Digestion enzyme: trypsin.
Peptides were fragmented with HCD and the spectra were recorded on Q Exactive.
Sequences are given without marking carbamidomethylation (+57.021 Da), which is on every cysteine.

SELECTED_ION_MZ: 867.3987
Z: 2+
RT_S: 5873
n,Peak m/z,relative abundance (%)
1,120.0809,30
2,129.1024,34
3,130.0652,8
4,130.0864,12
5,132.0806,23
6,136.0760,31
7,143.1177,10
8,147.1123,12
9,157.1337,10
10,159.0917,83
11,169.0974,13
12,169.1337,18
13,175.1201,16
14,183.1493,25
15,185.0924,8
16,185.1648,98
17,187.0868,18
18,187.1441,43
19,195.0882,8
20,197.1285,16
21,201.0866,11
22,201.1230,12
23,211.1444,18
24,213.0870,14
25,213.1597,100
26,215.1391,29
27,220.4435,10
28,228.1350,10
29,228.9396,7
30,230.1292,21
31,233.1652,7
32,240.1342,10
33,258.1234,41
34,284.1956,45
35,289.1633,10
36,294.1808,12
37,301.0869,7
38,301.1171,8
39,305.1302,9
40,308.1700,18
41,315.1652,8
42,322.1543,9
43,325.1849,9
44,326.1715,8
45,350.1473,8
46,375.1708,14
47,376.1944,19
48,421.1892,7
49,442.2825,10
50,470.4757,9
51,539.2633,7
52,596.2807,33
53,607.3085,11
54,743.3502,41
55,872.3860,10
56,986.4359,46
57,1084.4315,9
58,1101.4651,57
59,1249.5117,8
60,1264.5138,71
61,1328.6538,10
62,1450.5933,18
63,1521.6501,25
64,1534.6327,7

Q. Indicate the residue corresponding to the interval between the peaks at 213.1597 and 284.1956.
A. A residue mass of 71.0371, that of alanine (A), matches the observed gap of 71.0359.

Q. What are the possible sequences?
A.
1) VIAWYDNEFGYSNR 0.99

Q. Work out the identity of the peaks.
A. Imm-F (120.0809), Imm-Y (136.0760), Imm-W (159.0917), y1 (175.1201), a2 (185.1648), b2 (213.1597), int AW-CO (230.1292), int AW (258.1234), b3 (284.1956), y2 (289.1633), y3 (376.1944), int AWY (421.1892), y4 (539.2633), y5 (596.2807), y6 (743.3502), y7 (872.3860), y8 (986.4359), y9-NH3 (1084.4315), y9 (1101.4651), y10 (1264.5138), y11 (1450.5933), y12 (1521.6501)

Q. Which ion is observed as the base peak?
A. m/z 213.1597 corresponds to b2, i.e. the first 2 residues (VI), charge 1+.

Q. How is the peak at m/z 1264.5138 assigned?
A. m/z 1264.5138 is identified as y10, representing the last 10 residues (YDNEFGYSNR), charge 1+.